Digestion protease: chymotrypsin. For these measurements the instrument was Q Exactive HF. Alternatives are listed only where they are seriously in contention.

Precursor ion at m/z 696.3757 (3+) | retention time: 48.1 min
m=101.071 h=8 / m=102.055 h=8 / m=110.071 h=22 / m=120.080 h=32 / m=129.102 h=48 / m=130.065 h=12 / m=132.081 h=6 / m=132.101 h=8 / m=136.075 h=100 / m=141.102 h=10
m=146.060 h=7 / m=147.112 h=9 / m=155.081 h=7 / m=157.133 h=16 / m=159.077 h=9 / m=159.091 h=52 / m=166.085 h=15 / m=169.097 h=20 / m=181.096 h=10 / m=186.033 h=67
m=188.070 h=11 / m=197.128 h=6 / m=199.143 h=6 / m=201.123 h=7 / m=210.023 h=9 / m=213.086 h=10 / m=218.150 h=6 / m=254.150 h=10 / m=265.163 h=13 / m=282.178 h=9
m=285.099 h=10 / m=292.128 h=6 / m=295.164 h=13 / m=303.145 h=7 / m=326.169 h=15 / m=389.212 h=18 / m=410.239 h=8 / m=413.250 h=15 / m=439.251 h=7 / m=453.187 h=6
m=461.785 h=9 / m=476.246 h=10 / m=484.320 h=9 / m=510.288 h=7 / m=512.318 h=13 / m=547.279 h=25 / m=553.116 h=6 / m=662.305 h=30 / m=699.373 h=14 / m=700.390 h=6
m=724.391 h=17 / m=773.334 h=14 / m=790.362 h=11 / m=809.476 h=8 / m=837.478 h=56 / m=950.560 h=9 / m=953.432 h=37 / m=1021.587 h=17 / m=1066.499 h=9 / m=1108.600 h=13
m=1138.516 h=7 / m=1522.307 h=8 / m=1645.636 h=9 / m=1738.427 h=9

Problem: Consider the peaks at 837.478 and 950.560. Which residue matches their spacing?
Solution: A residue mass of 113.084, that of leucine or isoleucine (L/I), matches the observed gap of 113.082.

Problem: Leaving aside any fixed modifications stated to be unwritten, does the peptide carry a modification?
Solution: No.

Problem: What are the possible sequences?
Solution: VKGGGIPDLIAIYQDASGNAK, confident, 99%

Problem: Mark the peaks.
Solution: 101.071 [imm(Q)]; 129.102 [y1-H2O+]; 136.075 [imm(Y)]; 147.112 [y1+]; 201.123 [y2-NH3+]; 218.150 [y2+]; 326.169 [internal IPD]; 389.212 [y4+]; 410.239 [b9-H2O++]; 439.251 [internal IPDL]; 476.246 [y5+]; 484.320 [a6+]; 510.288 [internal PDLIA]; 512.318 [b6+]; 547.279 [y6+]; 662.305 [y7+]; 724.391 [b8+]; 773.334 [y8-NH3+]; 790.362 [y8+]; 837.478 [b9+]; 950.560 [b10+]; 953.432 [y9+]; 1021.587 [b11+]; 1066.499 [y10+]

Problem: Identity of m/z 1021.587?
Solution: m/z 1021.587 is b11+: the first 11 residues (VKGGGIPDLIA), charge 1+.

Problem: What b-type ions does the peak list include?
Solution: b6, b8, b9, b10 and b11.

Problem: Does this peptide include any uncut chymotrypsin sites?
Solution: 2 in total, after L9 and Y13.